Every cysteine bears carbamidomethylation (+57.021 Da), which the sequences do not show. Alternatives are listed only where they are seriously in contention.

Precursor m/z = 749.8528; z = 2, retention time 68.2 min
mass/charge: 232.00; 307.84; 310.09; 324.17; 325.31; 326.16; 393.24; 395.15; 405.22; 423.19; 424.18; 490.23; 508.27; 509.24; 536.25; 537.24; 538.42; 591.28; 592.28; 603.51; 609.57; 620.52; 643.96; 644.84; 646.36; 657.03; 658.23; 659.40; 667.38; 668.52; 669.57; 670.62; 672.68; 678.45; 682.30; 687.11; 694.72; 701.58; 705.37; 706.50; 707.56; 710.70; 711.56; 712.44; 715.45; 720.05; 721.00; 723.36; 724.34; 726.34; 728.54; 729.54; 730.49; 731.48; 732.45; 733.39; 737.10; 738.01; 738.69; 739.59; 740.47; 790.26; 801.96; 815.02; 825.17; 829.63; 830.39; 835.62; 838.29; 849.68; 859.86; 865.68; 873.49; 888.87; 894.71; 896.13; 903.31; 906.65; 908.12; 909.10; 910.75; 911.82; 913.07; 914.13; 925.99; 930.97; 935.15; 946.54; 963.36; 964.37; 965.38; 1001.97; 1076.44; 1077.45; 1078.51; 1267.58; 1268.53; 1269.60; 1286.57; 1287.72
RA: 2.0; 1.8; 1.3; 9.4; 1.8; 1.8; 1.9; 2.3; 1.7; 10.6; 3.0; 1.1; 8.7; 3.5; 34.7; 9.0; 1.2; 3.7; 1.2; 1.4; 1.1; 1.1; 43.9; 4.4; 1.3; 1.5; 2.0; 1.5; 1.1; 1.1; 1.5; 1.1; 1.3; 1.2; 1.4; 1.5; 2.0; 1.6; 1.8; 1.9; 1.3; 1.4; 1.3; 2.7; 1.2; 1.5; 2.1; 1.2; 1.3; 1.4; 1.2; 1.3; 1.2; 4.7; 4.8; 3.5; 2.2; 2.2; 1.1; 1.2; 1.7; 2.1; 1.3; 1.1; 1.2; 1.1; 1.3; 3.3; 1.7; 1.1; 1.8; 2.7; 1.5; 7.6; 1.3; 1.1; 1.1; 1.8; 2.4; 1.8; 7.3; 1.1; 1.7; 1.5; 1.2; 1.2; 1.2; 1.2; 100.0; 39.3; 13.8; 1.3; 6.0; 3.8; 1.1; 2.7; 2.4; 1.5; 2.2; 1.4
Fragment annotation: 232.00: y2 +GR, 591.28: y5 +LMD, 963.36: y8 +PCD, 1076.44: y9 +I, 1286.57: y11 +PL, 643.96: y11++, 423.19: b4, 536.25: b5 +I, 1267.58: b11, 395.15: a4, 508.27: a5, 424.18: b4 isotope, 537.24: b5 isotope, 592.28: y5 isotope, 964.37: y8 isotope, 1077.45: y9 isotope, 1287.72: y11 isotope
Candidate: PDPLIPCDLMDGR
Confidence: very strong, 99%
PTMs: only the fixed ones
Chemical formula: C63H103N17O21S2
Error: -3.0 ppm
Matched intensity: 62%
Bonds covered: 5 of 12
From protein: Histone acetyltransferase p300 (EP300, Q09472)
Residues: 1615-1627
Neutral mass: 1497.691 Da
Stretches of unproven order: P1-D2, P3-L4, P6-D8, L9-D11, G12-R13

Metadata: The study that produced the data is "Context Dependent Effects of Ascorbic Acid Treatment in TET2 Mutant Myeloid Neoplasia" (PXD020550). Species sampled: Homo sapiens. TET2 band excised from SDS-PAGE gel, destained, in-gel digested; LC-MS/MS on LTQ Orbitrap Elite; searched in Proteome Discoverer for lysine acetylation, label-free quantification of peptide peak areas. Protein cleavage by trypsin. The fragmentation method was CID, and the measurements were made on LTQ Orbitrap Elite. Fragment tolerance: 0.5 m/z.